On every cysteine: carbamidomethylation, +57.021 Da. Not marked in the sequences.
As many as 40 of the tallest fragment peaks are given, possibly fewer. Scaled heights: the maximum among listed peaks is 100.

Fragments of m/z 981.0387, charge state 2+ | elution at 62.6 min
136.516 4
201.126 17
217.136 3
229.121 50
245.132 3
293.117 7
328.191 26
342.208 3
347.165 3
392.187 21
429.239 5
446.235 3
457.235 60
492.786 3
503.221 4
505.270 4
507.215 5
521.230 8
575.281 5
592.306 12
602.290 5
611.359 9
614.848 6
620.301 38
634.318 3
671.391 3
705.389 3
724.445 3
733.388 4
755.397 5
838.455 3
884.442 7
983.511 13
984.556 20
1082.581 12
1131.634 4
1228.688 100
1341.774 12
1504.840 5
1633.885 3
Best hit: DIVEYIPFPYLHEVVK
How sure: near certain
Monoisotopic mass: 1960.0346 Da | Mass error: +14.4 ppm | Bond coverage: 9 of 15 | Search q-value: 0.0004 | Organism: Carnobacterium divergens | Order not fixed by the main ion series: D1-I2, P9-Y10, H12-K16
Peak annotations:
a2	201.126
int PF-CO	217.136
b2	229.121
int PF	245.132
int EY	293.117
b3	328.191
int IVE	342.208
int VEY	392.187
a4	429.239
b4	457.235
y8²⁺	492.786
int IVEY	505.270
a5	592.306
b5-H2O	602.290
y5	611.359
y10²⁺	614.848
b5	620.301
y11²⁺	671.391
a6	705.389
y6	724.445
b6	733.388
int PFPYLH	755.397
y8	984.556
y9	1131.634
y10	1228.688
y11	1341.774
y12	1504.840
y13	1633.885

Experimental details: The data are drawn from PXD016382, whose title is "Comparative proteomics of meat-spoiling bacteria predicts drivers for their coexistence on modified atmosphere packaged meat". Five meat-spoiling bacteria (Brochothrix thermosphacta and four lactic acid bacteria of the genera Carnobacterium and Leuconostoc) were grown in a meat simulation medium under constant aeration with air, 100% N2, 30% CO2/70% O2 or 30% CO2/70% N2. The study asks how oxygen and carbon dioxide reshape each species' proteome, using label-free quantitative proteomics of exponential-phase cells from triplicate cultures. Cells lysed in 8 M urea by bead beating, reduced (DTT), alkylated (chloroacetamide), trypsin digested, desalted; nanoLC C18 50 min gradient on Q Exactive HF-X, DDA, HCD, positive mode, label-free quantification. Sample details: material: bacterial cells; medium: meat simulation medium; time: exponential growth phase. Cleaved with trypsin. Setup: Q Exactive HF-X, HCD.